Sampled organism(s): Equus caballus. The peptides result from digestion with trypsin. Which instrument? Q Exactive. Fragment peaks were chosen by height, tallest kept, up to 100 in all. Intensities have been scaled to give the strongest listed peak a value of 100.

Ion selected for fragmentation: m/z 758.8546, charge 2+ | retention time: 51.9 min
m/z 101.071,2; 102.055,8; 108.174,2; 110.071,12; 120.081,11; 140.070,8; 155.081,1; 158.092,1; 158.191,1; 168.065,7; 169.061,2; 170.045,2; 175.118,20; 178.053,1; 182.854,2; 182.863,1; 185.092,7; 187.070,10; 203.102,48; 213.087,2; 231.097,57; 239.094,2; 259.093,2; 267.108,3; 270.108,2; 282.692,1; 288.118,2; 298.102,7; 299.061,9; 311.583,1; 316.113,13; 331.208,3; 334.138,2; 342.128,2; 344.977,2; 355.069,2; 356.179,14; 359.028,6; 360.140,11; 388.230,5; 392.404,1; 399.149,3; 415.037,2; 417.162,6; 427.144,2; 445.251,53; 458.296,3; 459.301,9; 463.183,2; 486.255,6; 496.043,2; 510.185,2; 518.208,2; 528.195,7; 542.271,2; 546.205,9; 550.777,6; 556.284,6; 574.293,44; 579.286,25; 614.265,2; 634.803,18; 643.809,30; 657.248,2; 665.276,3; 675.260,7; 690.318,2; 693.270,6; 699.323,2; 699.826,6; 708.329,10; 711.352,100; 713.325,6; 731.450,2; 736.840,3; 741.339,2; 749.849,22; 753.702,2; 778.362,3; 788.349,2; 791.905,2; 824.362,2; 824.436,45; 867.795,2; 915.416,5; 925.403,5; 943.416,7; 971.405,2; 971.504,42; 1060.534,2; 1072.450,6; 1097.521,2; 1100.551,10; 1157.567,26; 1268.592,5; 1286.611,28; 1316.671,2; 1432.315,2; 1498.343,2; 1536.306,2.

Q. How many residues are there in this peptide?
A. Peptide length = 14 residues.

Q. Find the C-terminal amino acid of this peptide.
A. R = arginine.

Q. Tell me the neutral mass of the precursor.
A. It comes to 1515.695 Da, via (m/z − 1.00728) × 2.

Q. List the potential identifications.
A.
- TEEGEFLHEGGGVR: 99%

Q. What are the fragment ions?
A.
- imm(E), 102.055
- imm(H), 110.071
- imm(F), 120.081
- y1-NH3, 158.092
- int(EG-H2O), 169.061
- y1, 175.118
- int(EG), 187.070
- a2, 203.102
- b2-H2O, 213.087
- b2, 231.097
- int(EE), 259.093
- int(HE), 267.108
- int(EEG-H2O), 298.102
- int(EEG), 316.113
- y3, 331.208
- int(GEF), 334.138
- b3-H2O, 342.128
- y7++, 356.179
- b3, 360.140
- y4, 388.230
- b4-H2O, 399.149
- b4, 417.162
- y5, 445.251
- int(EGEF), 463.183
- y9++, 486.255
- a5, 518.208
- b5-H2O, 528.195
- b5, 546.205
- y10++, 550.777
- y6-H2O, 556.284
- y6, 574.293
- y11++, 579.286
- y12-H2O++, 634.803
- y12++, 643.809
- a6, 665.276
- b6-H2O, 675.260
- b6, 693.270
- y13-H2O++, 699.323
- y13++, 708.329
- y7, 711.352
- parent-H2O++, 749.849
- b7-H2O, 788.349
- y8, 824.436
- a8, 915.416
- b8-H2O, 925.403
- b8, 943.416
- y9, 971.504
- b9, 1072.450
- y10, 1100.551
- y11, 1157.567
- y12-H2O, 1268.592
- y12, 1286.611

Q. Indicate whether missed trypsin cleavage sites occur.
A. No, none.